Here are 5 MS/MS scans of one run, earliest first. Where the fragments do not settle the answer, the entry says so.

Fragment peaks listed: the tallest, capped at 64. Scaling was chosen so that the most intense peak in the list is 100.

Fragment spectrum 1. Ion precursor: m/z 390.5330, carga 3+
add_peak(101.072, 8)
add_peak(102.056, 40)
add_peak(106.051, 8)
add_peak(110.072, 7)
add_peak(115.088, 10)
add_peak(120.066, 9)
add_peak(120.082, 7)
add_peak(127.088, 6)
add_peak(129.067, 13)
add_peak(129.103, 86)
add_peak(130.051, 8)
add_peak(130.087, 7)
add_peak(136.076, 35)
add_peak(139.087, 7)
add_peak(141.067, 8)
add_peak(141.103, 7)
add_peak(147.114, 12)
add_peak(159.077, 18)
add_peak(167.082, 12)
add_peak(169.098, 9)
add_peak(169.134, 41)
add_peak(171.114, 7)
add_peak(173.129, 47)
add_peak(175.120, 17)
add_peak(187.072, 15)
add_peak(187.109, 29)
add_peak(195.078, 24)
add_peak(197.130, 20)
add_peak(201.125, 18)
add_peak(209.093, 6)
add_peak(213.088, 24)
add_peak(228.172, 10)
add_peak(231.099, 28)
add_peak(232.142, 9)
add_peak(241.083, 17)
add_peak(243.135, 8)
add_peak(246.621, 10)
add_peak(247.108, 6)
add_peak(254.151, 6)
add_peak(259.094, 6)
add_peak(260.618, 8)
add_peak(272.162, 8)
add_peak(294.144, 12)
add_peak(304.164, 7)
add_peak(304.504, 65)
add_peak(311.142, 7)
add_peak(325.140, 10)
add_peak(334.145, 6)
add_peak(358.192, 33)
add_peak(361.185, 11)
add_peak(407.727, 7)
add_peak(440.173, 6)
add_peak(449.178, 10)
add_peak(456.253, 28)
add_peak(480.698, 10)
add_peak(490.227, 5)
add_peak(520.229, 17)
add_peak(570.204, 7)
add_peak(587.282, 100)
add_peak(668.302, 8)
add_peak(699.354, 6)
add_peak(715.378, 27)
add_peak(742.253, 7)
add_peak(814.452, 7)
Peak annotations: 102.06 [a1]; 175.12 [y1]; 231.10 [a2]; 232.14 [y2]; 241.08 [b2-H2O]; 259.09 [b2]; 294.14 [y5++]; 304.50 [y8+++]; 358.19 [y6++]; 361.19 [y3]; 407.73 [y7++]; 456.25 [y8++]; 490.23 [y4]; 587.28 [y5]; 715.38 [y6]; 814.45 [y7]
Peptide: Q[Deamidated]EPVKPEEGR
ID confidence: confident
Not ruled out: nothing close

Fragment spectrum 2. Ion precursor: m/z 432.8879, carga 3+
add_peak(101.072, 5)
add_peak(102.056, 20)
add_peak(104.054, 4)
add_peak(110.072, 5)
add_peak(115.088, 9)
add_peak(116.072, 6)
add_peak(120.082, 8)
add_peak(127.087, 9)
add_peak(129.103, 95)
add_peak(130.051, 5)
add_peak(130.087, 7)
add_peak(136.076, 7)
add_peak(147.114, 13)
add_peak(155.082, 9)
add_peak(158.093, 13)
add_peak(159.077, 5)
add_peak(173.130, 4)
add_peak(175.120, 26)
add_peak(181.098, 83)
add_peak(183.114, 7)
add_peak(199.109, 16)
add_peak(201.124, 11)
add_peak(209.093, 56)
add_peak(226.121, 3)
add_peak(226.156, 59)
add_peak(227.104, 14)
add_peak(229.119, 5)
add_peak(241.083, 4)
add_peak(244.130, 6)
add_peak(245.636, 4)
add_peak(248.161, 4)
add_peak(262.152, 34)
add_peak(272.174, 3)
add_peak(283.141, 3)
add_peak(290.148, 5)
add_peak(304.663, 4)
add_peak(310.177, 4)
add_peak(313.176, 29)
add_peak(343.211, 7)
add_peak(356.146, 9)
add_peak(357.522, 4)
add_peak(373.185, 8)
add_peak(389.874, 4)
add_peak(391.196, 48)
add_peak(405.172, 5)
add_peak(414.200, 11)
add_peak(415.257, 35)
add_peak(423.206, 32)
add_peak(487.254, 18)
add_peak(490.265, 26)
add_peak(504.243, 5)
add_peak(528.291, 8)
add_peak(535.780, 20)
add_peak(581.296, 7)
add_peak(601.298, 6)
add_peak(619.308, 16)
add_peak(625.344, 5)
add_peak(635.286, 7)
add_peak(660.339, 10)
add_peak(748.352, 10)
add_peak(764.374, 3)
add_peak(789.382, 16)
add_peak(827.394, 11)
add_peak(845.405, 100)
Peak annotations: 102.06 [a1]; 158.09 [y1-NH3]; 175.12 [y1]; 199.11 [a2]; 201.12 [int(Q[Deamidated]V-CO)]; 209.09 [b2-H2O]; 226.16 [int(PK)]; 227.10 [b2]; 229.12 [int(Q[Deamidated]V)]; 245.64 [y4++]; 262.15 [y2]; 356.15 [int(PEQ[Deamidated])]; 357.52 [y9+++]; 373.19 [y3-H2O]; 389.87 [y10+++]; 391.20 [y3]; 414.20 [y7-H2O++]; 423.21 [y7++]; 487.25 [y8++]; 490.27 [y4]; 535.78 [y9++]; 581.30 [int(PKPEQ[Deamidated])]; 601.30 [y5-H2O]; 619.31 [y5]; 660.34 [b6-H2O]; 748.35 [y6]; 789.38 [b7-H2O]; 827.39 [y7-H2O]; 845.41 [y7]
Peptide: EPPKPEQ[Deamidated]VESR
ID confidence: confident
Not ruled out: nothing close

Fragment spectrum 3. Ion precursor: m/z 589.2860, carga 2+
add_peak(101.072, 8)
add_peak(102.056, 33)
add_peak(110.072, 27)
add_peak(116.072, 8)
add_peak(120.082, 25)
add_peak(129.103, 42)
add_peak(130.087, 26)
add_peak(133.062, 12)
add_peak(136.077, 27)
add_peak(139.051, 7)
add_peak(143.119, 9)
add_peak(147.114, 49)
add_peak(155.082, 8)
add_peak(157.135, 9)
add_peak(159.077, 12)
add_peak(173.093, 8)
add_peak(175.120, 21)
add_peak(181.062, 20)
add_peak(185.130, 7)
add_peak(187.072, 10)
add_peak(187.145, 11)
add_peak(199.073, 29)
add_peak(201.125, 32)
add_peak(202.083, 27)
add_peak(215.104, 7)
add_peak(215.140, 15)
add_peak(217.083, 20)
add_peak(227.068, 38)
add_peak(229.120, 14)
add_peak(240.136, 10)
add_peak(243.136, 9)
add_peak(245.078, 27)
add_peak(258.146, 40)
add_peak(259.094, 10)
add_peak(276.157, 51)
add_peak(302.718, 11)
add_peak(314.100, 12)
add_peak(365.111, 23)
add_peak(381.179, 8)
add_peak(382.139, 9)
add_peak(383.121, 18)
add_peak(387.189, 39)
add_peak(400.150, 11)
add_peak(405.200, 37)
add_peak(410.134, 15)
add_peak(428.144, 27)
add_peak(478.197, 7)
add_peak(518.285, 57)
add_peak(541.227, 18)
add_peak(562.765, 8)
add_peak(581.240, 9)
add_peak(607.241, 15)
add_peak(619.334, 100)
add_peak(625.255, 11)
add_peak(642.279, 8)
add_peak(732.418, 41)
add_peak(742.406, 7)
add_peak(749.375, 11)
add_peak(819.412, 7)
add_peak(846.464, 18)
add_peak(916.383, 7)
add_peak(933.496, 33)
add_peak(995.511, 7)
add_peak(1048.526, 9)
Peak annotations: 102.06 [a1]; 129.10 [y1-H2O]; 130.09 [y1-NH3]; 147.11 [y1]; 187.15 [int(LT-CO)]; 202.08 [int(SN)]; 215.14 [int(LT)]; 217.08 [a2]; 227.07 [b2-H2O]; 243.14 [int(LQ[Deamidated])]; 245.08 [b2]; 258.15 [y2-H2O]; 259.09 [int(Q[Deamidated]E)]; 276.16 [y2]; 314.10 [b3-H2O]; 387.19 [y3-H2O]; 405.20 [y3]; 428.14 [b4-H2O]; 518.29 [y4]; 541.23 [b5-H2O]; 619.33 [y5]; 642.28 [b6-H2O]; 732.42 [y6]; 846.46 [y7]; 933.50 [y8]; 1048.53 [y9]
Peptide: EDSNLTLQ[Deamidated]EK
ID confidence: confident
Not ruled out: nothing close

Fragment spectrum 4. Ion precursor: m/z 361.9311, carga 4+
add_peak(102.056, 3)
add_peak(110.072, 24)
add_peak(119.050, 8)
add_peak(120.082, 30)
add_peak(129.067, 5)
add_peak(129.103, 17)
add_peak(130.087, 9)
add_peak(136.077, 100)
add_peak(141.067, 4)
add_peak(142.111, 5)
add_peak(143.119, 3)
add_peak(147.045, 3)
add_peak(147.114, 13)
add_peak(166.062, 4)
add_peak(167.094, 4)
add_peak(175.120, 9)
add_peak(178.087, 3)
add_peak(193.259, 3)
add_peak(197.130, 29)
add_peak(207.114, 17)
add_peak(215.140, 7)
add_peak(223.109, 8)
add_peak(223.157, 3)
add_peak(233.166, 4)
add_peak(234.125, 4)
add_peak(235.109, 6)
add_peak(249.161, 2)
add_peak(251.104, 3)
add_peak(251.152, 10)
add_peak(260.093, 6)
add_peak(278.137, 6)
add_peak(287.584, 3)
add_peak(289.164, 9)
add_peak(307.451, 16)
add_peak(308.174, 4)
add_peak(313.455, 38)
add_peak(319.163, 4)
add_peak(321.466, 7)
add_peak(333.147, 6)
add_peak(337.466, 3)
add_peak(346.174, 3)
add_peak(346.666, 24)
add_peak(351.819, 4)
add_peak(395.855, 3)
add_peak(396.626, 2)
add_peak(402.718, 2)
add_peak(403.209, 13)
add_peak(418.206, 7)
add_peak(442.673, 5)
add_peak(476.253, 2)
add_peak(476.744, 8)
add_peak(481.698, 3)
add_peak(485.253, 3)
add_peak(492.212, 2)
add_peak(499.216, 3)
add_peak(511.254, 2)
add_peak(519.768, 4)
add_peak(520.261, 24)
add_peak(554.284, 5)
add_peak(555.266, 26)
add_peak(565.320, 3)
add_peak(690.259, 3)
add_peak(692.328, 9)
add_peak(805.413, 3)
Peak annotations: 102.06 [a1]; 110.07 [imm(H)]; 120.08 [imm(F)]; 136.08 [imm(Y)]; 175.12 [y1]; 207.11 [int(SF-CO)]; 215.14 [a2]; 223.11 [int(YS-CO)]; 223.16 [int(LH-CO)]; 235.11 [int(SF)]; 251.10 [int(YS)]; 251.15 [int(LH)]; 278.14 [y4++]; 289.16 [y2]; 346.67 [y5++]; 403.21 [y6++]; 418.21 [y3]; 476.74 [y7++]; 485.25 [int(SFLH)]; 511.25 [y8-H2O++]; 520.26 [y8++]; 555.27 [y4]; 692.33 [y5]; 805.41 [y6]
Peptide: ELYSFLHHQ[Deamidated]NR
ID confidence: fairly confident
Not ruled out: ELYSFLHHQN[Deamidated]R [doubtful]
Localization is not certain.

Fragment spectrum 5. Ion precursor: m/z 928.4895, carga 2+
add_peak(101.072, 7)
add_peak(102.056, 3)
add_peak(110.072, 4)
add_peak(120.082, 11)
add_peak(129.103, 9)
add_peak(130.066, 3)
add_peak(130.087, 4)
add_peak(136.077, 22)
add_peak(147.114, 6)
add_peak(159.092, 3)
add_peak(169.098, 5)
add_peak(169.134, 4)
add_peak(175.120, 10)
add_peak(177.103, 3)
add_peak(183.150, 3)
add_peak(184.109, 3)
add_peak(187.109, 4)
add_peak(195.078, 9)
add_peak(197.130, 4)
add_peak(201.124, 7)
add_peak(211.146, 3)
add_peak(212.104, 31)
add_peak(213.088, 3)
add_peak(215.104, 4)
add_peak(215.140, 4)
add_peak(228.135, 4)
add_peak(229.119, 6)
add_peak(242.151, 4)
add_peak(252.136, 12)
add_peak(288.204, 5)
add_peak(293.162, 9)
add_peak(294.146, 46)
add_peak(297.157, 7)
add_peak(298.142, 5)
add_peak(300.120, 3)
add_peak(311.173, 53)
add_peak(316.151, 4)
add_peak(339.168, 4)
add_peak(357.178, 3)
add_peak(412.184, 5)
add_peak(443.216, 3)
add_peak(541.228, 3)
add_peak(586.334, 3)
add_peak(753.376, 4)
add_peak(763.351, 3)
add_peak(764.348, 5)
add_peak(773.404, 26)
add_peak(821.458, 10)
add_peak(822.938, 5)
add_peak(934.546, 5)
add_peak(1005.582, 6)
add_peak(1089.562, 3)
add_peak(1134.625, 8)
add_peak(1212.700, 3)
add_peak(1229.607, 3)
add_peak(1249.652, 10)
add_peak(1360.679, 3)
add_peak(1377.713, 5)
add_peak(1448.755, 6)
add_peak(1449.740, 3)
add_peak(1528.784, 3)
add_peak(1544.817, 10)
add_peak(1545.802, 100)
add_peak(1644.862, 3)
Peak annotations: 101.07 [imm(Q)]; 102.06 [imm(E)]; 136.08 [imm(Y)]; 169.10 [int(PA)]; 169.13 [int(PV-CO)]; 175.12 [y1]; 184.11 [a2]; 195.08 [b2-NH3]; 197.13 [int(PV)]; 212.10 [b2]; 242.15 [int(QL)]; 288.20 [y2]; 293.16 [b3-H2O]; 294.15 [b3-NH3]; 297.16 [int(PAQ)]; 311.17 [b3]; 412.18 [int(PAQD)]; 541.23 [int(PAQDE)]; 773.40 [y13++]; 821.46 [y6]; 822.94 [y14++]; 934.55 [y7]; 1005.58 [y8]; 1134.63 [y9]; 1249.65 [y10]; 1360.68 [y11-NH3]; 1377.71 [y11]; 1448.76 [y12]; 1528.78 [y13-NH3]; 1545.80 [y13]; 1644.86 [y14]
Peptide: NPVPAQDEALYQ[Deamidated]QLLR
ID confidence: tentative
Not ruled out: NPVPAQDEALYQQ[Deamidated]LLR [tentative]
Localization is not certain.

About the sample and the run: In terms of species, the sample is from Homo sapiens. Conditions of this sample: material: saliva; clinical group: healthy; fraction: 5. The protease here was trypsin. Fragmented by HCD.